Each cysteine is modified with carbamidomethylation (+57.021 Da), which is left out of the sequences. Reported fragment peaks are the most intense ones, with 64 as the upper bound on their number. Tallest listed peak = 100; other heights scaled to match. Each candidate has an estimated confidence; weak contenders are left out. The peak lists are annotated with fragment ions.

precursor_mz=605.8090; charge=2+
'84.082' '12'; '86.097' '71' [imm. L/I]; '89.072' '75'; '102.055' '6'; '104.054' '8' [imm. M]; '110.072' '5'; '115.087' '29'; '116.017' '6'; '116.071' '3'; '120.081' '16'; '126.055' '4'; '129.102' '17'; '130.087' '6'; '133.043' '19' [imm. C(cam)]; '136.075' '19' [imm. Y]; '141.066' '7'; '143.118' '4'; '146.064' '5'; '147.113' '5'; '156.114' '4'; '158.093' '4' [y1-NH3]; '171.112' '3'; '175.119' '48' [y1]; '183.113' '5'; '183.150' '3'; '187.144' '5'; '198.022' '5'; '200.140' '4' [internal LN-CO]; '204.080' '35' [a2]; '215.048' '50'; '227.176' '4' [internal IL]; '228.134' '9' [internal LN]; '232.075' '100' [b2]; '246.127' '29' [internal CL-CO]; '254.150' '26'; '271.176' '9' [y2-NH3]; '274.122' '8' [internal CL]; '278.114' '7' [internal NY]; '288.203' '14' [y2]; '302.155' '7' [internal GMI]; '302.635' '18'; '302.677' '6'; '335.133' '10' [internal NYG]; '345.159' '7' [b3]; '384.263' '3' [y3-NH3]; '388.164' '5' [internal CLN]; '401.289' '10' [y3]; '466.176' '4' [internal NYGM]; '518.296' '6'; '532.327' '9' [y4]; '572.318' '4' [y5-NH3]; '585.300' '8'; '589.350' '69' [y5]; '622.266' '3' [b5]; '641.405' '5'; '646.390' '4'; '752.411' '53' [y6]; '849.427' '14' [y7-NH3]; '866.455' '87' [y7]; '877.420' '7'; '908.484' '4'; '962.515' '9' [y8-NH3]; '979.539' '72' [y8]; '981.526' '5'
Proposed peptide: ACLNYGMILR
ID confidence: confident
PTMs: only the fixed ones | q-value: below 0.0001 | Protein's organism: Echinococcus multilocularis | Observed mass: 1209.603 Da | Residues whose order the peaks leave open: A1-C2

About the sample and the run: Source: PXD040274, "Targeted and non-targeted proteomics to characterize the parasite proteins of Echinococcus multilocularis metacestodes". The analysed material came from Echinococcus multilocularis. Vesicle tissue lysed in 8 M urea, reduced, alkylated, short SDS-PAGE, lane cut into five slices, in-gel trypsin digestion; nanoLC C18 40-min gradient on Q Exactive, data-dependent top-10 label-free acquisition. Experimental condition: material: metacestode vesicle tissue; method: nanoLC C18, Q Exactive, data-dependent label-free. Digestion: trypsin. Fragmentation | HCD.